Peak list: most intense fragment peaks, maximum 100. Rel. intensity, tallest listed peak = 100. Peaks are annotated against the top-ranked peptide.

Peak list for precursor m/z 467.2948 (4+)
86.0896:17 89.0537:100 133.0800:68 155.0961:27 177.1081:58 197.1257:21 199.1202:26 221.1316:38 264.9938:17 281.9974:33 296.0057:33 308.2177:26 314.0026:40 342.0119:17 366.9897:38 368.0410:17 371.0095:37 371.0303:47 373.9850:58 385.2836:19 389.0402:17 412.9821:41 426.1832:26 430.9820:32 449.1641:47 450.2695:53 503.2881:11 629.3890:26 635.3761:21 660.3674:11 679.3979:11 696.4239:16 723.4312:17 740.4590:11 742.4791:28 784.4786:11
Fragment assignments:
y6: 629.39
y7 +L: 742.48
b1 +[+42.0106]-R: 199.12
b6: 740.46
b6-NH3: 723.43
Sequences that fit:
#1 [+42.0106]-RTLTILTAVLLVALQAK, favoured, 75%
#2 RTLTILTAVLLVALQAK[+42.0106], outside chance, 15%
Localization is not certain.
Protein: Defensin-6 (DEFA6, Q01524)

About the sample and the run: Organism(s): Homo sapiens. Conditions of this sample: strain: induced pluripotent stem cell line 606A1, passage 46; material: cell lysate. Peptides were produced with trypsin as the protease. These spectra were measured on TripleTOF 5600.